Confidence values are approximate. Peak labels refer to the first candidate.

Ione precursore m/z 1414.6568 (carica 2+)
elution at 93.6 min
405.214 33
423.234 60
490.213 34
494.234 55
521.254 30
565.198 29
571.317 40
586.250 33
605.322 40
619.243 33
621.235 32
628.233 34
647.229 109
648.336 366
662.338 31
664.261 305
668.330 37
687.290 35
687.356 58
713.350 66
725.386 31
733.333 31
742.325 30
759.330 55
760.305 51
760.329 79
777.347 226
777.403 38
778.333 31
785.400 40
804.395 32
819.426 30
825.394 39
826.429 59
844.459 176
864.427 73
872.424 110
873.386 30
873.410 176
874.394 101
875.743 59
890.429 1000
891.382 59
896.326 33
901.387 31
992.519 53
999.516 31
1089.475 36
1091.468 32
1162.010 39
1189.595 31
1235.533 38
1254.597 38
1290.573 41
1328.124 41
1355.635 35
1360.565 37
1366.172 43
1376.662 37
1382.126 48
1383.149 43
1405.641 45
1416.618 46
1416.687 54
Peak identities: 648.336 = y5; 844.459 = y7; 1189.595 = y21^2; 565.198 = b5; 664.261 = b6; 777.347 = b7; 890.429 = b8; 405.214 = y3-NH3; 1254.597 = y22-NH3^2; 647.229 = b6-NH3; 713.350 = b7-CH4SO; 759.330 = b7-H2O; 826.429 = b8-CH4SO; 872.424 = b8-H2O; 873.410 = b8-NH3; 1405.641 = p-H2O^2
Proposed sequence: SSEM[+15.9949]NVLIPTEGGDFN[+0.9840]EFPVPEQFK
Estimated confidence: very low
Alternative assignments: SSEM[+15.9949]NVLIPTEGGDFNEFPVPEQFK isolated at M+1 [very low]

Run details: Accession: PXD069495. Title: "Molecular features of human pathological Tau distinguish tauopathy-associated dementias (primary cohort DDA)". Sample: Homo sapiens. Experimental condition: material: cerebral cortex; clinical group: Alzheimer disease; extract: sarkosyl-insoluble fraction. Digestion was done with trypsin. The experiment used timsTOF Pro as its mass spectrometer.